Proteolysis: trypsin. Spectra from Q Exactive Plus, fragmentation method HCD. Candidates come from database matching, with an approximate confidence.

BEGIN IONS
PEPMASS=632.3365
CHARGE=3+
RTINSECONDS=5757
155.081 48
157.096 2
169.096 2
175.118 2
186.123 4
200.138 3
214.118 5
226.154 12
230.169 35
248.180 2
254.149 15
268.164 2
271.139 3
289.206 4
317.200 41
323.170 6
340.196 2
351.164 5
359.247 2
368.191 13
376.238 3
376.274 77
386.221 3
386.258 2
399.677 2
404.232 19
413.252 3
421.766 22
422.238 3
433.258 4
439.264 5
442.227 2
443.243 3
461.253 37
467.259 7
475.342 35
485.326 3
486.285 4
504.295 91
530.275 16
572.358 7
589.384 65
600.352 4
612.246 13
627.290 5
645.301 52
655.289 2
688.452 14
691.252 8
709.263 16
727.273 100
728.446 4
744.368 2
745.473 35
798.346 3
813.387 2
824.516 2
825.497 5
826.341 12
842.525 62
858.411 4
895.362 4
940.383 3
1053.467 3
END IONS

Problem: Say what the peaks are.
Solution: {"int PG": 155.081, "int GV": 157.096, "int VN-28": 186.123, "int VN": 214.118, "whole tag": 230.169, "int PGV": 254.149, "int LPG": 268.164, "int GVN": 271.139, "a1": 289.206, "b1": 317.200, "y1-17": 359.247, "int PGVN": 368.191, "a2": 376.238, "y1": 376.274, "b2-18": 386.221, "b2": 404.232, "y6-17(2+)": 413.252, "y6(2+)": 421.766, "a3": 433.258, "int DVNL": 442.227, "b3-18": 443.243, "b3": 461.253, "int PGVNV": 467.259, "y2": 475.342, "y3-17": 572.358, "y3": 589.384, "b4": 612.246, "y4": 688.452, "b5-18": 709.263, "b5": 727.273, "y5-17": 728.446, "y5": 745.473, "a6": 798.346, "y6-17": 825.497, "b6": 826.341, "y6": 842.525, "b7": 940.383, "b8": 1053.467}

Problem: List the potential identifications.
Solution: [TMT6plex]-SSGC[Trioxidation]DVNLPGVNVK[TMT6plex] (confidence 90%)

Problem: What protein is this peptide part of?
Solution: Neuroblast differentiation-associated protein AHNAK (AHNAK, Q09666), residues 5499 to 5512.